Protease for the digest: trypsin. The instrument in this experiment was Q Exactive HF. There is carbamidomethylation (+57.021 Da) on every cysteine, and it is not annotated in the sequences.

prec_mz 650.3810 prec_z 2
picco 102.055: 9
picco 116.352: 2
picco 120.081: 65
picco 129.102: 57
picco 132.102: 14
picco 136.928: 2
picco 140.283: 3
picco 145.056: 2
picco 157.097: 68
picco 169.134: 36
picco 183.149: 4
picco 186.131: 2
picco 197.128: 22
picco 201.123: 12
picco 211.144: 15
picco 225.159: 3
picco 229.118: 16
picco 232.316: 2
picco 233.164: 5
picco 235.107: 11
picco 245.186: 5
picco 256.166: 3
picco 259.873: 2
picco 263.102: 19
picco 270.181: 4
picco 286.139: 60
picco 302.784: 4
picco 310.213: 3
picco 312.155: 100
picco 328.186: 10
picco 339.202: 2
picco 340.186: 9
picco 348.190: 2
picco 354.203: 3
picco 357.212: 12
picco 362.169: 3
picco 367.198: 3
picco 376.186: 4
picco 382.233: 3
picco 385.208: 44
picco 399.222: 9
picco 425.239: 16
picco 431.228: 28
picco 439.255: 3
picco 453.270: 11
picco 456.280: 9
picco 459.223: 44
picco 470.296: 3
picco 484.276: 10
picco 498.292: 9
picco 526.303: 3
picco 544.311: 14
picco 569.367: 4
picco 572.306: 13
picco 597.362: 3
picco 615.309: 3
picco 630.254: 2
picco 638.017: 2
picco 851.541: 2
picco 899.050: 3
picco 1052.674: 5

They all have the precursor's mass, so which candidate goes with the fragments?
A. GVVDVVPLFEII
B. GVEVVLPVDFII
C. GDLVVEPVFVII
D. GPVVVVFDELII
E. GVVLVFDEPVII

Which one? B, GVEVVLPVDFII. For the b and y ions, the match counts are 4 for A, 7 for B, 5 for C, 2 for D and 4 for E.

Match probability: 99%
Interpreted peaks: 102.06 (imm(E)) | 120.08 (imm(F)) | 129.10 (a2) | 132.10 (y1) | 157.10 (b2) | 245.19 (y2) | 286.14 (b3) | 310.21 (VLP internal) | 312.16 (PVD internal) | 328.19 (VEV internal) | 357.21 (a4) | 362.17 (VDF internal) | 367.20 (b4-H2O) | 376.19 (DFI internal) | 385.21 (b4) | 425.24 (LPVD internal) | 456.28 (a5) | 459.22 (PVDF internal) | 484.28 (b5) | 569.37 (a6) | 572.31 (PVDFI internal) | 597.36 (b6)